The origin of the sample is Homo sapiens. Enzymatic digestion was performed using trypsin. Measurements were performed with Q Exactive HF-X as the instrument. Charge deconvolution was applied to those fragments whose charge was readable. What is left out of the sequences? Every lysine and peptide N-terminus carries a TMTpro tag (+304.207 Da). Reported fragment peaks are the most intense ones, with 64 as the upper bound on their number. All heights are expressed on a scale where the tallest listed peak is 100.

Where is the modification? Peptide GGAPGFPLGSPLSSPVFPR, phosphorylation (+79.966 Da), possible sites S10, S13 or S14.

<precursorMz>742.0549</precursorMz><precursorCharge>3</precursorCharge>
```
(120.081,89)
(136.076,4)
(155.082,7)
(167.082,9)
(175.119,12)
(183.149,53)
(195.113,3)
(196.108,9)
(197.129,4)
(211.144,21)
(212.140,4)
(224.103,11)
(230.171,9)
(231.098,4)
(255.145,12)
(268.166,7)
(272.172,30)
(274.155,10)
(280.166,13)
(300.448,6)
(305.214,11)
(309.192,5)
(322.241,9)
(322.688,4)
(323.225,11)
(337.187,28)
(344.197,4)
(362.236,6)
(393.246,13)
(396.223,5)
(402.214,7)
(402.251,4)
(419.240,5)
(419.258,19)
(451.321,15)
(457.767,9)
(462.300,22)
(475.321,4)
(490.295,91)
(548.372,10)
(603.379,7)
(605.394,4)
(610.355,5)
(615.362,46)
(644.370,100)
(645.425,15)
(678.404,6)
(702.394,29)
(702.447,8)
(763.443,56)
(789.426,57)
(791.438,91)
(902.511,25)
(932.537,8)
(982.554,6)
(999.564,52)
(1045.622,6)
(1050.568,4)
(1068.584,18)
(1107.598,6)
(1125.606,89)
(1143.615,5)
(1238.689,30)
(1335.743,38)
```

Localized to S10: GGAPGFPLGS(ph)PLSSPVFPR. The fragment evidence, y7 at 789.426, y8 at 902.511 and y9 at 999.564, agrees with S10 but not with S13. S10 accounts for y6 at 702.394, y7 at 789.426 and y9 at 999.564, which S14 cannot do.

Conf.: near certain, 99%
Peak identities:
b5: 644.370
b6: 791.438
b3: 490.295
imm(F): 120.081
y11-H3PO4: 1125.606
y7: 789.426
a6: 763.443
int(PL-CO): 183.149
y9: 999.564
y5: 615.362
y13-H3PO4: 1335.743
y2: 272.172
y12-H3PO4: 1238.689
y6: 702.394
y8: 902.511
a3: 462.300
int(PL): 211.144
b2: 419.258
y10-H3PO4: 1068.584
y2-NH3: 255.145
y1: 175.119
cleaved tag: 305.214
int(PG): 155.082
int(PLG): 268.166
y3-NH3: 402.214
b1: 362.236
y3: 419.240
int(PV): 197.129
int(PVF): 344.197